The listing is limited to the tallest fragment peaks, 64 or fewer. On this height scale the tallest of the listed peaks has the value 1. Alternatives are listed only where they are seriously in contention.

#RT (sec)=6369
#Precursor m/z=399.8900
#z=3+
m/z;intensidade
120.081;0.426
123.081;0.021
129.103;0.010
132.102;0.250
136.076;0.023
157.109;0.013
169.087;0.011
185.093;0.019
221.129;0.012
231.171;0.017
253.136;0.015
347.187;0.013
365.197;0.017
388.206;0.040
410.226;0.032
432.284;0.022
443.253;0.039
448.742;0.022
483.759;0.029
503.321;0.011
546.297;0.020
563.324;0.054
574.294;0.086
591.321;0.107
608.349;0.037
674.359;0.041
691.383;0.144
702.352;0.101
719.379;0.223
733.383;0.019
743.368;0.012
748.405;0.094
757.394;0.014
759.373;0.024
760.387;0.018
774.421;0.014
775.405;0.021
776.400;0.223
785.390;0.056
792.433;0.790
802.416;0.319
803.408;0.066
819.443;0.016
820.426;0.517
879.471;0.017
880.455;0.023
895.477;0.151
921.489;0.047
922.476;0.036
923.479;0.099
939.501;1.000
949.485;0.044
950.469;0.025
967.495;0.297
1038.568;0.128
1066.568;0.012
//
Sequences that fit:
  RRFMQTFVL [0.99]
Mods: none
Chemical formula: C55H88N16O12S
Calculated monoisotopic mass: 1196.6488 Da
Share of listed intensity explained: 78%
Backbone bonds with an ion: 6 of 8
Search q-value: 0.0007
Protein's organism: Homo sapiens
Measured neutral mass: 1196.648 Da
Residues the ladder does not order: F3-M4
Peak annotations: 939.501: a7, 792.433: a6, 820.426: b6, 120.081: immonium F, 802.416: b6-H2O, 967.495: b7, 132.102: y1, 719.379: b5, 691.383: a5, 1038.568: a8, 591.321: b4, 702.352: b5-NH3, 574.294: b4-NH3, 563.324: a4, 949.485: b7-H2O, 443.253: b3-NH3, 950.469: b7-NH3, 432.284: a3, 231.171: y2, 157.109: b2++, 1066.568: b8

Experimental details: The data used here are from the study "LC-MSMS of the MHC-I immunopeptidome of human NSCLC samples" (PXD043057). Source organism: Homo sapiens. No digest: the peptides were measured without adding a protease. The instrument in this experiment was orbitrap.